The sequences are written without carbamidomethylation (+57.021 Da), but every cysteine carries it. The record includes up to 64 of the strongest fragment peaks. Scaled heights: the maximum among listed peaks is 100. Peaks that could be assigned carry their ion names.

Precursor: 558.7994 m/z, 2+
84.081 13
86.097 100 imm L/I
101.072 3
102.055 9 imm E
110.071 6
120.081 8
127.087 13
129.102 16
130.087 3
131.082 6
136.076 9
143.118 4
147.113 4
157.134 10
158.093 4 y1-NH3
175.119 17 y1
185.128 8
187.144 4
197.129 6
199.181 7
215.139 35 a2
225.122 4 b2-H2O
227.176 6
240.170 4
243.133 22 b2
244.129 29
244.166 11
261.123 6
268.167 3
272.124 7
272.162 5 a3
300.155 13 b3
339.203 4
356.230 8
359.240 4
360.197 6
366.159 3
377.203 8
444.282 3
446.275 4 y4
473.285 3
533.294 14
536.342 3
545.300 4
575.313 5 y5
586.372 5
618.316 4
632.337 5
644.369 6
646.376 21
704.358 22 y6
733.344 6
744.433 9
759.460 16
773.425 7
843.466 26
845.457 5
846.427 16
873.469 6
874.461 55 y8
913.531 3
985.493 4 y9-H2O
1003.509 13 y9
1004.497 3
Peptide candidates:
- IEGLEETLGR (confidence 0.99)
Molecular formula: C47H81N13O18
Share of listed intensity explained: 45%
Bond coverage: 7 of 9
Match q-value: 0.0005
Neutral mass: 1115.584 Da
Stretches of unproven order: T7-G9

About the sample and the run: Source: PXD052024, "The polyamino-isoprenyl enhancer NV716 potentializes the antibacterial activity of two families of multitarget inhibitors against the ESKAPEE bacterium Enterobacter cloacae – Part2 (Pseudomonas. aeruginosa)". Origin (species): Pseudomonas aeruginosa BWHPSA046. Proteolysis was carried out with trypsin. The instrument in this experiment was Q Exactive Plus. The software merged each recognised isotope cluster into one peak at charge 1.